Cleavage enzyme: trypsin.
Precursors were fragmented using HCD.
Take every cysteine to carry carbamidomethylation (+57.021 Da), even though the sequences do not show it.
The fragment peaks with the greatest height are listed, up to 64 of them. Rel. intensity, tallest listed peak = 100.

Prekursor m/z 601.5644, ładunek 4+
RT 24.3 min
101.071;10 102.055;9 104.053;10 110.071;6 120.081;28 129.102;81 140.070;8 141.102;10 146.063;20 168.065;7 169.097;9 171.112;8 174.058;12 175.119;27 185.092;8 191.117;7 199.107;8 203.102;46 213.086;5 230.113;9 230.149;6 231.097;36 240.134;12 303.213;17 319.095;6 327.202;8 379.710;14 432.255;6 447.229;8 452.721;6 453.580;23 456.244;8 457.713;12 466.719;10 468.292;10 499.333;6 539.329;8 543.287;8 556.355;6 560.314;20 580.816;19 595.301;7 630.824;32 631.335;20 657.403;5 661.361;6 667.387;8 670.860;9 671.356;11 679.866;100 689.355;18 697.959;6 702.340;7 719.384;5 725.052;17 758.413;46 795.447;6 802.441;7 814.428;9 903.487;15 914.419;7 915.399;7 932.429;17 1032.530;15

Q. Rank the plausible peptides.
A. TETQEKNTLPTKETIEQEKR (prob. 99%)

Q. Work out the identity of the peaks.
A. 175.119: y1+; 303.213: y2+; 432.255: y3+; 560.314: y4+; 689.355: y5+; 802.441: y6+; 903.487: y7+; 1032.530: y8+; 580.816: y9++; 631.335: y10++; 679.866: y11++; 453.580: y11+++; 725.052: y18+++; 231.097: b2+; 932.429: b8+; 466.719: b8++; 543.287: y4-NH3+; 670.860: y11-H2O++; 213.086: b2-H2O+; 914.419: b8-H2O+; 915.399: b8-NH3+; 457.713: b8-H2O++; 203.102: a2+; 171.112: internal-PT-CO; 199.107: internal-PT; 230.113: internal-TQ; 230.149: internal-TK; 327.202: internal-PTK; 456.244: internal-PTKE; 101.071: immonium Q; 102.055: immonium E; 671.356: y11-H2O++ M+1

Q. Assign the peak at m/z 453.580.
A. Peak m/z 453.580 -> y11+++: the last 11 residues (PTKETIEQEKR), charge 3+.